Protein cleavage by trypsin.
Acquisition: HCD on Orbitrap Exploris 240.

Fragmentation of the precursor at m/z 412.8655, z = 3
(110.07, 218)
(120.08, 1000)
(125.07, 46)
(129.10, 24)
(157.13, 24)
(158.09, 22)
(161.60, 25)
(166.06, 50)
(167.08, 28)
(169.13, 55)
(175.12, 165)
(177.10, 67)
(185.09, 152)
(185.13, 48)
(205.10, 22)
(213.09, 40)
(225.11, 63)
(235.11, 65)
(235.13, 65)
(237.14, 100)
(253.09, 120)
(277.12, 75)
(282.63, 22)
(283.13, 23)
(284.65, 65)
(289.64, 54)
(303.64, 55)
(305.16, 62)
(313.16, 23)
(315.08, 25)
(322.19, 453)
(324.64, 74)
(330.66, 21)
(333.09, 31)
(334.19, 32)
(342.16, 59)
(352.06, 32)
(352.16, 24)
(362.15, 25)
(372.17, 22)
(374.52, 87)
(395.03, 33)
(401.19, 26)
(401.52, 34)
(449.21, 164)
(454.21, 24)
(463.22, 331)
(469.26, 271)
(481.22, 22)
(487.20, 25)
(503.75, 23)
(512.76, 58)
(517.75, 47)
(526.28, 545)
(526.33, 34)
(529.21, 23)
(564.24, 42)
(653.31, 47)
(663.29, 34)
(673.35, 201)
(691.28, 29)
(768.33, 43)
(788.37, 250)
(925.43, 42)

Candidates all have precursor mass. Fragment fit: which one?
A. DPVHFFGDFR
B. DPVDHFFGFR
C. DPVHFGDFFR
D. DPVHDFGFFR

It's D: DPVHDFGFFR.

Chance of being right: 99%
Identified fragments: 110.07 (imm(H)), 120.08 (imm(F)), 158.09 (y1-NH3), 161.60 (y2++), 175.12 (y1), 177.10 (int(FG-CO)), 185.09 (a2), 205.10 (int(FG)), 213.09 (b2), 225.11 (b4++), 235.13 (y3++), 237.14 (int(VH)), 253.09 (int(HD)), 282.63 (b5++), 305.16 (y2-NH3), 322.19 (y2), 334.19 (int(PVH)), 352.16 (int(VHD)), 374.52 (y9+++), 449.21 (b4), 454.21 (y7-H2O++), 463.22 (y7++), 469.26 (y3), 503.75 (y8-H2O++), 512.76 (y8++), 526.28 (y4), 564.24 (b5), 653.31 (int(PVHDFG)), 673.35 (y5), 768.33 (b7), 788.37 (y6), 925.43 (y7)